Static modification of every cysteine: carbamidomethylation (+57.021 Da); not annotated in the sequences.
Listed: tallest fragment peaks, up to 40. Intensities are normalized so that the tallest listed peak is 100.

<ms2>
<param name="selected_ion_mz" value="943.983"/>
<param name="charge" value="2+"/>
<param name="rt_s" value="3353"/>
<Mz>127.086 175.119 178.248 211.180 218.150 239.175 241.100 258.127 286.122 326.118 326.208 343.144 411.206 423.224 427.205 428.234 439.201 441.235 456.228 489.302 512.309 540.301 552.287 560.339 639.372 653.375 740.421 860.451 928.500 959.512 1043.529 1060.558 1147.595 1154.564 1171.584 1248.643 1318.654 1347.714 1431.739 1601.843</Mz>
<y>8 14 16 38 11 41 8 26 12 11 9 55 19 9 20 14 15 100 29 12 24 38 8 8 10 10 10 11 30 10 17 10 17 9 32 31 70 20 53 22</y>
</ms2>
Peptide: [+26.0157]-QMGIIFQDFQLLHDR (confidence 60%)
Assigned peaks: 127.086 -> a1; 175.119 -> y1; 258.127 -> a2; 286.122 -> b2; 326.118 -> b3-NH3; 343.144 -> b3; 427.205 -> y3; 428.234 -> a4; 439.201 -> b4-NH3; 456.228 -> b4; 552.287 -> b5-NH3; 653.375 -> y5; 928.500 -> y7; 1043.529 -> y8; 1154.564 -> y9-NH3; 1171.584 -> y9; 1318.654 -> y10; 1431.739 -> y11; 1601.843 -> y13

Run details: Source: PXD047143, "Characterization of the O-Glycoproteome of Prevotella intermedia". The sample was prepared from Prevotella intermedia ATCC 25611 = DSM 20706. The protease used was trypsin. The instrument was Orbitrap Fusion Lumos.